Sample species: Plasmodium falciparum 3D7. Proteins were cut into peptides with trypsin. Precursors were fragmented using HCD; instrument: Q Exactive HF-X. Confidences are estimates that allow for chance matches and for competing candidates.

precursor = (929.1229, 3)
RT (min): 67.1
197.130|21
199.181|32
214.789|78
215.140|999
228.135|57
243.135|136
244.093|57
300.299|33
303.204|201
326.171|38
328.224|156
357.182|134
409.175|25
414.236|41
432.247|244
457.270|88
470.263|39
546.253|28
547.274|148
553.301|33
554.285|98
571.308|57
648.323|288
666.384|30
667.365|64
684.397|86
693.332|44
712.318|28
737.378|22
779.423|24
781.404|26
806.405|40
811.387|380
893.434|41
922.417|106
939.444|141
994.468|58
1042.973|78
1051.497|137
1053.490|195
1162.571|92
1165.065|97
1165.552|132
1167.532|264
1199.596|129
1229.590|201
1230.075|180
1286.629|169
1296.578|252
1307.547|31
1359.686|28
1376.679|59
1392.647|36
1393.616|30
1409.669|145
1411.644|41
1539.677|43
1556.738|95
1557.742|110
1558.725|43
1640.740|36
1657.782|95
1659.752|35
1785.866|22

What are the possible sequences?
TLIENLNSDKTFLENNQYTDEGVK
Match probability: 0.99

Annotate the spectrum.
303.204 (y3+) | 432.247 (y4+) | 547.274 (y5+) | 648.323 (y6+) | 811.387 (y7+) | 939.444 (y8+) | 1053.490 (y9+) | 1167.532 (y10+) | 1296.578 (y11+) | 1409.669 (y12+) | 1556.738 (y13+) | 1657.782 (y14+) | 1785.866 (y15+) | 893.434 (y15++) | 994.468 (y17++) | 1051.497 (y18++) | 1165.065 (y20++) | 1229.590 (y21++) | 215.140 (b2+) | 328.224 (b3+) | 457.270 (b4+) | 571.308 (b5+) | 684.397 (b6+) | 414.236 (y4-H2O+) | 922.417 (y8-NH3+) | 1392.647 (y12-NH3+) | 1640.740 (y14-NH3+) | 1042.973 (y18-NH3++) | 197.130 (b2-H2O+) | 553.301 (b5-H2O+) | 554.285 (b5-NH3+) | 666.384 (b6-H2O+) | 667.365 (b6-NH3+) | 781.404 (b7-NH3+) | 1359.686 (b12-NH3+) | 228.135 (internal NL) | 243.135 (internal IE) | 244.093 (internal EN) | 470.263 (internal LIEN) | 1557.742 (y13+ isotope)

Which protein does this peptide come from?
Phosphoethanolamine N-methyltransferase (PMT, Q8IDQ9), residues 2 to 25.

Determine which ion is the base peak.
The peak at m/z 215.140 is assigned to b2+, which represents the first 2 residues (TL), charge 1+.

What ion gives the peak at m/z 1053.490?
Ion: y9+. m/z: 1053.490. Corresponds to the last 9 residues (NQYTDEGVK), charge 1+.